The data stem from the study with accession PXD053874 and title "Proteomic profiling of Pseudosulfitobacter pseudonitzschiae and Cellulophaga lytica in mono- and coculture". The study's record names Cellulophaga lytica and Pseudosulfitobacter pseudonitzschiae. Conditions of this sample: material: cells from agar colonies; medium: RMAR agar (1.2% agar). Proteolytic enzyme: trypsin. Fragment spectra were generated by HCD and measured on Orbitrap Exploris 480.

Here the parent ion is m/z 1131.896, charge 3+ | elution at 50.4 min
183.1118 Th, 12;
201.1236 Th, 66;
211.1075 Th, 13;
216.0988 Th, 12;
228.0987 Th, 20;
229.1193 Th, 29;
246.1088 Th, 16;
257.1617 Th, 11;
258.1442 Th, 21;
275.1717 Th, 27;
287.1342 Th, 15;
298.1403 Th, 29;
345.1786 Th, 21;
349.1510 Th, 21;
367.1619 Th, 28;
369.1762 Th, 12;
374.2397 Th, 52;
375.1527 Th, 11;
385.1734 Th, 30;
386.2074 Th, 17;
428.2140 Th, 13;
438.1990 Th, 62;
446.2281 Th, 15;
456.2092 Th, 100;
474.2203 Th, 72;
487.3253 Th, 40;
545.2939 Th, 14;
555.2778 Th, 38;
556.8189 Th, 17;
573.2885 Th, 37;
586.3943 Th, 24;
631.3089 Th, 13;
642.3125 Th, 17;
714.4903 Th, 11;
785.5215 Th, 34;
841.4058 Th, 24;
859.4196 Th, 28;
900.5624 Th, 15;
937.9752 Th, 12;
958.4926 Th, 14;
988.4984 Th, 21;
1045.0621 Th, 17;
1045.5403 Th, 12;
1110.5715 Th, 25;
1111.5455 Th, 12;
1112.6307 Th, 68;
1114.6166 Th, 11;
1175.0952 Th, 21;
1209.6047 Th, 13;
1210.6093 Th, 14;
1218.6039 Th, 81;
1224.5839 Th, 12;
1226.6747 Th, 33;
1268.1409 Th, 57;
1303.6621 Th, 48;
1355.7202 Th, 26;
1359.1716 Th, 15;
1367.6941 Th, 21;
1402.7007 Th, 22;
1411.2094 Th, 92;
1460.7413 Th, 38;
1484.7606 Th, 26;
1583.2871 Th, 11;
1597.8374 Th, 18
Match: EVSSAVSQAVSEMLTNYLEENPDDAKVIVQK
Posterior probability: 99%
Cleavages seen: 24 of 30
Taxon: Cellulophaga lytica
Measured neutral mass: 3392.666 Da
Stretches of unproven order: E1-V2, S3-A5, N16-Y17, P22-D23, Q30-K31
Labelled peaks: a2 201.12, b2-H2O 211.11, internal SQ 216.10, internal SSA-H2O 228.10, b2 229.12, internal SSA 246.11, y2-H2O 257.16, y2-NH3 258.14, y2 275.17, internal SQA 287.13, b3-H2O 298.14, internal VSSA 345.18, y3 374.24, b4-H2O 385.17, internal AVSQ 386.21, a5 446.23, b5-H2O 456.21, b5 474.22, y4 487.33, a6 545.29, b6-H2O 555.28, y10++ 556.82, b6 573.29, y5 586.39, b7-H2O 642.31, y6 714.49, y7 785.52, b9-H2O 841.41, b9 859.42, y8 900.56, y16++ 937.98, b10 958.49, y17++ 988.50, y18++ 1045.06, y19++ 1110.57, y10 1112.63, y20++ 1175.10, y21-H2O++ 1209.60, y21++ 1218.60, y11 1226.67, y22++ 1268.14, y23++ 1303.66, y12 1355.72, y24-NH3++ 1359.17, y24++ 1367.69, y25-NH3++ 1402.70, y25++ 1411.21, y26++ 1460.74, y13 1484.76, y29++ 1583.29, y14 1597.84